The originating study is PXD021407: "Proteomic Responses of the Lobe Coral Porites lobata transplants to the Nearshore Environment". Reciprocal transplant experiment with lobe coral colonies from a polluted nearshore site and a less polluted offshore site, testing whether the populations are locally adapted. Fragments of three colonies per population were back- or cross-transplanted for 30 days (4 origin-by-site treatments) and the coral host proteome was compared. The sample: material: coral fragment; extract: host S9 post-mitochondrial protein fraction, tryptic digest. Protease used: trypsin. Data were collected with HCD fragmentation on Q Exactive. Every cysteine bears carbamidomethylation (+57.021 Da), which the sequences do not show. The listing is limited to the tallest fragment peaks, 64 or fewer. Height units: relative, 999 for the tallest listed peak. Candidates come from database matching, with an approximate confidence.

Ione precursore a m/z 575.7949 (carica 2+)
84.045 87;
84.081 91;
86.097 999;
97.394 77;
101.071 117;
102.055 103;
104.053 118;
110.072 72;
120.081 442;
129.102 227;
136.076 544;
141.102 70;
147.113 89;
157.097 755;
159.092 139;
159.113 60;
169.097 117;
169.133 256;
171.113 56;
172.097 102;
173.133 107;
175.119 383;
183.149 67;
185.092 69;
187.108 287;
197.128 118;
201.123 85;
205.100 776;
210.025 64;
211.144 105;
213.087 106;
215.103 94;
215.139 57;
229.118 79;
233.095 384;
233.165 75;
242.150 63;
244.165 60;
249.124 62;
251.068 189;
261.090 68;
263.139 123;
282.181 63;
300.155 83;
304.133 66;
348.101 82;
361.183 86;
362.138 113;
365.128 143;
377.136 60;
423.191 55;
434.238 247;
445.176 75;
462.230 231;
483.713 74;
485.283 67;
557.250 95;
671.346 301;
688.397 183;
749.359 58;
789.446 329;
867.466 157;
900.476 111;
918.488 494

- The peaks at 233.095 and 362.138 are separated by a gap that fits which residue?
  The gap amounts to 129.043; the matching residue is glutamate (E) at residue mass 129.043.

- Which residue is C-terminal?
  That is arginine (R).

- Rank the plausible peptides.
  * TMETLLTADR: 99%

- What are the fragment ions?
  86.097 -> immonium L/I; 205.100 -> a2; 918.488 -> y8; 233.095 -> b2; 175.119 -> y1; 789.446 -> y7; 671.346 -> b6-H2O; 462.230 -> y4; 688.397 -> y6; 104.053 -> immonium M; 197.128 -> internal TL-H2O; 362.138 -> b3; 900.476 -> y8-H2O; 102.055 -> immonium E; 84.045 -> immonium E-H2O; 361.183 -> y3; 445.176 -> b4-H2O; 261.090 -> internal ME; 215.139 -> internal TL

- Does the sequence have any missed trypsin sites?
  There are none.

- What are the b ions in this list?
  b2 and b3.